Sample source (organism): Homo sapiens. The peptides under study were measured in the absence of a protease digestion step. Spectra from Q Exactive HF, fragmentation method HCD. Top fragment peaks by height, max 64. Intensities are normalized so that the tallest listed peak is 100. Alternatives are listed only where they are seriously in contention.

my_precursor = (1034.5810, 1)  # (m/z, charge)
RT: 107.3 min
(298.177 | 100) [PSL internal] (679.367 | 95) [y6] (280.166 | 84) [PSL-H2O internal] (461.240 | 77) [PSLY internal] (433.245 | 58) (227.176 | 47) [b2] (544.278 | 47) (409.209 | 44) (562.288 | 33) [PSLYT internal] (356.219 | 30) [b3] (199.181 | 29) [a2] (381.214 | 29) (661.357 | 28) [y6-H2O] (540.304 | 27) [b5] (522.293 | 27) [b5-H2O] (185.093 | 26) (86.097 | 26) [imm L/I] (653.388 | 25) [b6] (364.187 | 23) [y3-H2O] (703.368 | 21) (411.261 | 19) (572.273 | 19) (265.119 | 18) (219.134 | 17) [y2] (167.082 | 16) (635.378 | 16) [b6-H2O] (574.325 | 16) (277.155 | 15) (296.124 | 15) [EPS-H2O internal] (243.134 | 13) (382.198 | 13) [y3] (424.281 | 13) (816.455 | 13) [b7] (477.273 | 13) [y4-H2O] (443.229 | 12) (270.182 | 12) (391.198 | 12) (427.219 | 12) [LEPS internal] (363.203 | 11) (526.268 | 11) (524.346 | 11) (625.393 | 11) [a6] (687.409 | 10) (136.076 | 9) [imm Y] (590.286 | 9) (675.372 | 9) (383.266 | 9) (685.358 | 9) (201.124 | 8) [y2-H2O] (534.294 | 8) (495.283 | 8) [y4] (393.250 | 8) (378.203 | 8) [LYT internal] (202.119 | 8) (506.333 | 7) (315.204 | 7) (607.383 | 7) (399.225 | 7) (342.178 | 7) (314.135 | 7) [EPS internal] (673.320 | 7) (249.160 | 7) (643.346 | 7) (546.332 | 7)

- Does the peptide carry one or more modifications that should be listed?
  Nope.

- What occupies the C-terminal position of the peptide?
  Valine, written V.

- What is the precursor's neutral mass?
  That works out to 1033.574 Da: (m/z − 1.00728) × 1.

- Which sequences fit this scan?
  ILEPSLYTV (very high, 99%)

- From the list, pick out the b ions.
  b2, b3, b5, b6 and b7.

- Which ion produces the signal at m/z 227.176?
  m/z 227.176: b2, the first 2 residues (IL), charge 1+.

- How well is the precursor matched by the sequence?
  Error in ppm: +4.0 (calculated m/z 1034.5768).